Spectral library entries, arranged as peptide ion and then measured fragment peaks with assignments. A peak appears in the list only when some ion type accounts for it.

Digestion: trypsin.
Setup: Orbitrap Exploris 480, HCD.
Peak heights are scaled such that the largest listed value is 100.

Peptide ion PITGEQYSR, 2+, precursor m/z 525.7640
101.071 1 imm(Q)
102.055 2 imm(E)
136.076 6 imm(Y)
175.119 5 y1
183.149 72 a2
211.144 19 b2
215.139 2 int(IT)
262.150 2 y2
312.192 4 b3
416.178 1 int(TGEQ)
420.697 1 y7++
425.215 2 y3
468.232 1 y8-H2O++
516.759 8 precursor-H2O++
553.274 6 y4
682.316 3 y5
739.337 20 y6
822.374 3 y7-H2O
823.362 2 y7-NH3
840.384 100 y7
935.456 2 y8-H2O
953.468 20 y8
Match confidence: very strong